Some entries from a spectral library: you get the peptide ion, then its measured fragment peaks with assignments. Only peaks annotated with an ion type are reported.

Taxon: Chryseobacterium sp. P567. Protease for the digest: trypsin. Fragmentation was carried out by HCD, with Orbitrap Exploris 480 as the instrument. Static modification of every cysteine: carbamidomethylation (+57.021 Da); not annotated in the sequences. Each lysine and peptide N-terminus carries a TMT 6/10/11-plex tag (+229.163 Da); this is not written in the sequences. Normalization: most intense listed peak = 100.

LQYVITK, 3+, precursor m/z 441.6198
846.531 <2%> = b5
733.444 <27%> = b4
705.449 <8%> = a4
689.476 <3%> = y4
671.464 <1%> = y4-18
634.376 <90%> = b3
617.351 <1%> = b3-17
606.381 <27%> = a3
590.407 <60%> = y3
572.397 <7%> = y3-18
477.323 <88%> = y2
471.313 <100%> = b2
459.314 <3%> = y2-18
443.318 <5%> = a2
376.276 <44%> = y1
359.249 <1%> = y1-17
343.254 <20%> = b1
315.259 <5%> = a1
286.702 <1%> = y3-18^2
239.166 <3%> = y2^2
230.170 <20%> = intact tag
215.139 <1%> = IT internal
187.144 <2%> = IT-28 internal
136.076 <66%> = immonium Y
Match probability: 0.99

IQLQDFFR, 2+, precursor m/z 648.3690
974.550 <22%> = b6
953.483 <32%> = y7
946.556 <8%> = a6
936.457 <10%> = y7-17
935.473 <6%> = y7-18
827.481 <100%> = b5
825.423 <14%> = y6
810.455 <5%> = b5-17
712.455 <16%> = b4
712.341 <7%> = y5
695.318 <3%> = y5-17
639.857 <6%> = parent-17^2
639.363 <3%> = parent-18^2
584.397 <22%> = b3
584.282 <6%> = y4
567.256 <4%> = y4-17
556.402 <6%> = a3
485.236 <2%> = QLQD internal
471.313 <41%> = b2
469.256 <86%> = y3
452.229 <6%> = y3-17
443.318 <3%> = a2
357.177 <4%> = LQD internal
343.254 <29%> = b1
322.187 <7%> = y2
315.259 <23%> = a1
305.161 <18%> = y2-17
295.144 <3%> = FF internal
267.149 <7%> = FF-28 internal
244.093 <6%> = QD internal
242.150 <5%> = QL internal
230.170 <61%> = intact tag
175.119 <52%> = y1
158.092 <11%> = y1-17
120.081 <63%> = immonium F
112.087 <6%> = immonium R-17
Match probability: 0.99

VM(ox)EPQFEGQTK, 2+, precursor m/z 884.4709
1439.697 <1%> = y10
1375.707 <9%> = y10-64
1292.670 <3%> = y9
1274.661 <2%> = y9-18
1227.618 <2%> = b9-64
1163.627 <20%> = y8
1146.599 <2%> = y8-17
1106.536 <2%> = b7
1099.558 <1%> = b8-64
1066.565 <2%> = y7
1042.538 <4%> = b7-64
938.513 <5%> = y6
913.500 <2%> = b6-64
875.464 <2%> = parent-18^2
852.470 <100%> = parent-64^2
791.447 <5%> = y5
766.429 <3%> = b5-64
662.403 <10%> = y4
605.381 <2%> = y3
605.317 <5%> = b3
582.317 <2%> = y8^2
577.320 <3%> = a3
541.318 <13%> = b3-64
477.323 <6%> = y2
476.274 <3%> = b2
412.275 <4%> = b2-64
376.276 <8%> = y1
329.239 <12%> = b1
301.244 <19%> = a1
230.170 <19%> = intact tag
Match probability: 0.99